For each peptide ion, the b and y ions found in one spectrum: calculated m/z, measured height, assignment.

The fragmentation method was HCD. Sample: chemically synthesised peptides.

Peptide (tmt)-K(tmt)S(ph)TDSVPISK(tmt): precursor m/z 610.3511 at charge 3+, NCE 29
294.218/5 b1²⁺, 337.226/24 y4²⁺
376.276/19 y1, 377.717/12 b2²⁺
428.241/6 b3²⁺, 463.308/30 y2
485.754/59 b4²⁺, 529.270/9 b5²⁺
576.392/11 y3, 578.804/23 b6²⁺
673.445/100 y4, 683.873/4 b8²⁺
772.513/5 y5, 859.545/17 y6
974.572/2 y7, 1075.620/4 y8

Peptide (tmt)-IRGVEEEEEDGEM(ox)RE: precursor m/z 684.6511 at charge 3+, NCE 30
392.748/18 b5²⁺, 451.197/18 y3
457.269/18 b6²⁺, 521.790/18 b7²⁺
586.311/27 b8²⁺, 637.261/36 y5
650.833/27 b9²⁺, 708.346/100 b10²⁺
752.288/9 y6, 801.378/36 b12²⁺

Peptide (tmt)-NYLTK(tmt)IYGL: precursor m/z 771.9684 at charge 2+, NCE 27
344.213/17 b1, 352.187/2 y3
507.276/13 b2, 539.837/33 b5²⁺
596.379/80 b6²⁺, 620.361/13 b3
677.910/100 b7²⁺, 706.421/34 b8²⁺
721.408/6 b4, 822.529/6 y5
923.576/9 y6, 1036.660/9 y7
1199.724/7 y8

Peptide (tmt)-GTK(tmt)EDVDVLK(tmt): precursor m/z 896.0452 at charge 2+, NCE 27
376.276/57 y1, 489.360/25 y2
495.287/10 b5²⁺, 588.428/100 y3
602.335/15 b7²⁺, 651.869/8 b8²⁺
702.429/4 y8²⁺, 703.455/8 y4
708.411/15 b9²⁺, 745.497/10 b3
752.953/12 y9²⁺, 802.524/58 y5
874.540/38 b4, 917.551/19 y6
989.567/59 b5, 1203.662/67 b7
1302.731/13 b8, 1415.815/21 b9

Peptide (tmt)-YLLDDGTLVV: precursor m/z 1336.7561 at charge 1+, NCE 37
393.234/100 b1, 506.318/73 b2
619.402/27 b3, 734.429/43 b4
849.456/47 b5, 906.477/18 b6
1007.525/25 b7, 1120.609/7 b8
1219.677/3 b9

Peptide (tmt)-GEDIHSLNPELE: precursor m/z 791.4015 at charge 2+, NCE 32
148.060/5 y1, 261.145/14 y2
390.187/2 y3, 416.234/4 b2
434.722/49 b6²⁺, 487.240/51 y4
491.264/12 b7²⁺, 526.275/6 y9²⁺
531.261/81 b3, 548.285/100 b8²⁺
596.812/20 b9²⁺, 601.283/6 y5
644.345/57 b4, 661.333/49 b10²⁺
717.875/10 b11²⁺, 781.404/44 b5
868.436/34 b6, 938.458/3 y8
981.520/27 b7, 1051.542/4 y9
1095.563/84 b8, 1321.659/2 b10

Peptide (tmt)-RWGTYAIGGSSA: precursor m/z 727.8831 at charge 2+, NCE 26
177.087/33 y2, 378.162/20 y5
539.306/33 b7²⁺, 567.817/31 b8²⁺
596.327/31 b9²⁺, 639.843/59 b10²⁺
683.359/100 b11²⁺, 964.520/25 b6
1077.604/23 b7, 1134.626/25 b8
1191.647/26 b9, 1278.679/24 b10